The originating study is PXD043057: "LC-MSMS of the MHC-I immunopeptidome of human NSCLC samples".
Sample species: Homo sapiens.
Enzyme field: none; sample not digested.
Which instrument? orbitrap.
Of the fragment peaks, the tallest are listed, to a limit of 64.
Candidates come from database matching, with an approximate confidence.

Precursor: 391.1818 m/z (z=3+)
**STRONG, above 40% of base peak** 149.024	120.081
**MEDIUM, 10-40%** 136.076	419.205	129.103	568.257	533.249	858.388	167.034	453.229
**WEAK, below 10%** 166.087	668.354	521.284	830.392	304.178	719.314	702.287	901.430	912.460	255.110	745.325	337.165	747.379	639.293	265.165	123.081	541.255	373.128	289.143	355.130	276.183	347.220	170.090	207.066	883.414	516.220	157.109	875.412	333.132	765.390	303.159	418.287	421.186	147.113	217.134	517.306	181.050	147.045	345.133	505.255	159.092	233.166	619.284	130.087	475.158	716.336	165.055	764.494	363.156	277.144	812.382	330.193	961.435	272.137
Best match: RFDNADRMF
Reliability: confident
Modified residues: none | Calculated monoisotopic mass: 1170.5240 Da | Precursor mass error: -0.4 ppm | Bond coverage: 7 of 8 | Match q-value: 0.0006 | Organism: Homo sapiens | Observed mass: 1170.524 Da | Stretches of unproven order: R1-F2
Annotation: y1 at 166.09, y3 at 453.23, y4 at 568.26, y5 at 639.29, b2 at 304.18, b3 at 419.21, b4 at 533.25, b6 at 719.31, b7 at 875.41, b4-NH3 at 516.22, b6-NH3 at 702.29, b7-NH3 at 858.39, a2 at 276.18, a4 at 505.26, imm(F) at 120.08